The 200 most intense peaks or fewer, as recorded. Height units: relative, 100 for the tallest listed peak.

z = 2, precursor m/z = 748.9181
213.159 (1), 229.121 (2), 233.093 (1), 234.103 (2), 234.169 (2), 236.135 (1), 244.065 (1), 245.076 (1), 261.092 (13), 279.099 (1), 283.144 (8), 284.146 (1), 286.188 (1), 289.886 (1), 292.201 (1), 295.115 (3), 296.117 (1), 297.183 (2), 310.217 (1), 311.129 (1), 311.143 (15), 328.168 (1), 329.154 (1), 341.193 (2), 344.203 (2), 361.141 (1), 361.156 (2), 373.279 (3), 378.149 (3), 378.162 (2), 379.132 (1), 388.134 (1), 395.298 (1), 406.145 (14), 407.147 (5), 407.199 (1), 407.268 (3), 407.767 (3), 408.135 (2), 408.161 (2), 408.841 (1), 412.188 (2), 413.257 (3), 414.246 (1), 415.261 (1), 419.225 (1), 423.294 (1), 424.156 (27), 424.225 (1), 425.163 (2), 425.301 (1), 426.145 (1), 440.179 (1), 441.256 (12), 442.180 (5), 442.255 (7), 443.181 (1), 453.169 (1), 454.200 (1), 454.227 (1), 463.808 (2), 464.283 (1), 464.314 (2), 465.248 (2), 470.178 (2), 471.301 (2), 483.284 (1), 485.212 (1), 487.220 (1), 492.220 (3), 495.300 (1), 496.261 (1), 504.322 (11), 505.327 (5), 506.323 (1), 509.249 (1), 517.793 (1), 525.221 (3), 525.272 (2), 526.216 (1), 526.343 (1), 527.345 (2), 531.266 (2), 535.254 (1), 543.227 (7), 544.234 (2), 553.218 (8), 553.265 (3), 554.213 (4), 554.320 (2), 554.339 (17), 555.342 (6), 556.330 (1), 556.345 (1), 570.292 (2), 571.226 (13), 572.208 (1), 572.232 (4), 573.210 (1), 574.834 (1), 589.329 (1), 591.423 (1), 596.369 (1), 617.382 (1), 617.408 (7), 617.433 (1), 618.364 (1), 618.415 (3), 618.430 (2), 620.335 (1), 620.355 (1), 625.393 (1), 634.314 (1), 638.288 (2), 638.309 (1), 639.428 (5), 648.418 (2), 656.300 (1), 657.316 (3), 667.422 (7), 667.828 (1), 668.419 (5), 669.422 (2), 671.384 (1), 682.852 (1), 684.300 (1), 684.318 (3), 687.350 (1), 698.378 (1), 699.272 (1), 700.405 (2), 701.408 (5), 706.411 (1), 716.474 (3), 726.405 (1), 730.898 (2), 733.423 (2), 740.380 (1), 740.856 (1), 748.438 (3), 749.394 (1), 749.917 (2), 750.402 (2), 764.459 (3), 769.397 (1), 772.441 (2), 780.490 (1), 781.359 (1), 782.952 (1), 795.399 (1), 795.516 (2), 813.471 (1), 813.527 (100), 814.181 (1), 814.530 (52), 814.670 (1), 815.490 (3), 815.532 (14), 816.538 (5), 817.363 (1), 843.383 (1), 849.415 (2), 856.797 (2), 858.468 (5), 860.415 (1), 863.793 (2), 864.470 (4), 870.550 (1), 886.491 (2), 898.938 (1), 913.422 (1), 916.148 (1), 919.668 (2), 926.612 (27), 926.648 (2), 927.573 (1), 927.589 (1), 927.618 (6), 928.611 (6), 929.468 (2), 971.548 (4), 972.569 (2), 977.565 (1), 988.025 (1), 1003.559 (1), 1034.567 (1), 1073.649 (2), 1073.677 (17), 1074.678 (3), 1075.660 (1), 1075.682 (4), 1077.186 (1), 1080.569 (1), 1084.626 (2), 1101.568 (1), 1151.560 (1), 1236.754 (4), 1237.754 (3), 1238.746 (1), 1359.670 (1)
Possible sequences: {"EMYFIPVIMILK": "very high, 99%"}
Modified residues: none
Formula: C73H117N13O16S2
Precursor error: +2.3 ppm
Share of listed intensity explained: 60%
Precursor neutral mass: 1495.822 Da
Residues whose order the peaks leave open: E1-M2, I10-K12
Labelled peaks: y7 813.53 | y7+i 814.53 | y8 926.61 | b3 424.16 | y9 1073.68 | int. PVIMI 554.34 | b3-H2O 406.15 | y7+2i 815.53 | b2 261.09 | b4 571.23 | int. PVIM 441.26 | y4 504.32 | b4-H2O 553.22 | a4 543.23 | int. PVIM+i 442.26 | int. PVIMIL 667.42 | y5 617.41 | int. PVIMI+i 555.34 | y4+i 505.33 | y7+3i 816.54 | b3-H2O+i 407.15 | int. MYF 442.18 | y10 1236.75 | b4+i 572.23 | y9+2i 1075.68 | y3 373.28 | y6 716.47 | b5 684.32 | y9+i 1074.68 | y5+i 618.42 | y7^2 407.27 | y10+i 1237.75 | int. IMIL 471.30 | a4+i 544.23 | y8^2 463.81 | b3+i 425.16 | int. VIM 344.20 | y8^2+i 464.31 | int. YFI 424.23 | a2 233.09 | int. PVIMI+2i 556.35 | int. MYF+i 443.18 | int. VI 213.16 | b6 781.36 | y10+2i 1238.75

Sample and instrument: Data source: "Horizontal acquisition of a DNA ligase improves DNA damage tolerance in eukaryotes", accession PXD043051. The specimen is from Adineta vaga. Conditions of this sample: material: whole animal soluble protein extract. For digestion, trypsin was used. Run on timsTOF Pro.